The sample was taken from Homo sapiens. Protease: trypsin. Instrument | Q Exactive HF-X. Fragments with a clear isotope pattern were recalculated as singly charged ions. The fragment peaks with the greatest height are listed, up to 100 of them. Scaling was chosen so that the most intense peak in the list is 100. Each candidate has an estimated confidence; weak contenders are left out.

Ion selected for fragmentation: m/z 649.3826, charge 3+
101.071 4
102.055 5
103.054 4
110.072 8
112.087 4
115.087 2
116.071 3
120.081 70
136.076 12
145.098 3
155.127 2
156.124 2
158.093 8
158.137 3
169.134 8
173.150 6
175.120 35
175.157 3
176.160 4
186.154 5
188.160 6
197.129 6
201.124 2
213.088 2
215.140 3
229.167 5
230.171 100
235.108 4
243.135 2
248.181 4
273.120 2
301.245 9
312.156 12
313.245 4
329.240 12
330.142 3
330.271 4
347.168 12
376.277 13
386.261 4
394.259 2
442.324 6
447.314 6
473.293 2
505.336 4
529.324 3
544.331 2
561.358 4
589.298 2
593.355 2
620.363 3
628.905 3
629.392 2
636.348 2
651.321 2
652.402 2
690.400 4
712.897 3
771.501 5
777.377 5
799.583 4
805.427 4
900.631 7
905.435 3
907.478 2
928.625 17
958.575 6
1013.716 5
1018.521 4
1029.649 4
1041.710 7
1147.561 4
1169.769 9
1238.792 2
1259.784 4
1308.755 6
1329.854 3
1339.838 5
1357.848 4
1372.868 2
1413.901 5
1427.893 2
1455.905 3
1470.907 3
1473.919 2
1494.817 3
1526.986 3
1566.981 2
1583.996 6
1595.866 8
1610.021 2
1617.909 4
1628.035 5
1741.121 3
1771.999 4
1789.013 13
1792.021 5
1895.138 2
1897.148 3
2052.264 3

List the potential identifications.
(+229.16)-VLK(+229.16)EIQSTLEGDR - 0.99

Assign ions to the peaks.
{"imm Q": 101.071, "imm E": 102.055, "imm R-NH3": 112.087, "y1-NH3": 158.093, "y1": 175.120, "tag ion": 230.171, "y2-NH3": 273.120, "a1": 301.245, "b1": 329.240, "y3-NH3": 330.142, "y3": 347.168, "b2": 442.324, "y5": 589.298, "b7++": 628.905, "y7": 777.377, "b3": 799.583, "a4": 900.631, "y8": 905.435, "b4": 928.625, "a5": 1013.716, "y9": 1018.521, "b5": 1041.710, "y10": 1147.561, "b6": 1169.769, "b7-H2O": 1238.792, "a8": 1329.854, "b8-H2O": 1339.838, "b8": 1357.848, "y12": 1617.909}

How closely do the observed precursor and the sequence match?
Calculated m/z: 649.3823; error: +0.5 ppm.

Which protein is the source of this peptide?
LLGL scribble cell polarity complex component 2 (LLGL2, Q6P1M3), residues 986 to 998.

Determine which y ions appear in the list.
y1, y3, y5, y7, y8, y9, y10 and y12.

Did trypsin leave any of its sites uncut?
After K3; 1 in total.